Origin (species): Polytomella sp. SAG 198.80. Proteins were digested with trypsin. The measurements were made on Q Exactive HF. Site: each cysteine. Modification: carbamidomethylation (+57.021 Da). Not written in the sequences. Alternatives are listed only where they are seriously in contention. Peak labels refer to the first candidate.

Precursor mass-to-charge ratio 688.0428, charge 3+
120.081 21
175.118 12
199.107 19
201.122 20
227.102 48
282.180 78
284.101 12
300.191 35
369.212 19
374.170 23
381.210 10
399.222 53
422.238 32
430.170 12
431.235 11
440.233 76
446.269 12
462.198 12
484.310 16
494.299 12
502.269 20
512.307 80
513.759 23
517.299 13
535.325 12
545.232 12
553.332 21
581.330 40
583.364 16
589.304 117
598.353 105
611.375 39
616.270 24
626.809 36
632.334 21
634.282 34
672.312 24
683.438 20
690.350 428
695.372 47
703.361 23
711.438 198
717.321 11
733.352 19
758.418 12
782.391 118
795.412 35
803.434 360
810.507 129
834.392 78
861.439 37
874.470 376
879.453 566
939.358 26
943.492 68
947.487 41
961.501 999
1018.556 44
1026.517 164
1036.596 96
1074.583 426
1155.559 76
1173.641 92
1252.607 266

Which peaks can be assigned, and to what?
[(120.081, "imm F"), (199.107, "int. PE-CO"), (201.122, "y4-NH3^2"), (227.102, "int. PE"), (300.191, "y3-NH3"), (374.170, "int. PEF"), (399.222, "int. PSTL"), (431.235, "y8-H2O^2"), (440.233, "y8^2"), (462.198, "int. PSNY"), (512.307, "int. PSTLI"), (513.759, "y9^2"), (581.330, "y5"), (598.353, "b6"), (611.375, "int. PSTLIV"), (626.809, "y11^2"), (634.282, "int. PSNYTA"), (683.438, "a7"), (695.372, "y6"), (711.438, "b7"), (782.391, "y7"), (810.507, "b8"), (861.439, "y8-H2O"), (874.470, "y16-H2O^2"), (879.453, "y8"), (1026.517, "y9"), (1036.596, "b10"), (1155.559, "y10"), (1252.607, "y11")]

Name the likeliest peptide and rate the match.
KAPSTLIVPEFPSNYTAVK (firm)
Likely co-fragmented peptide: WNEIMADIEAGK [z=2] - b3 430.170, y5 517.299, y7 703.361, y8 834.392, y9 947.487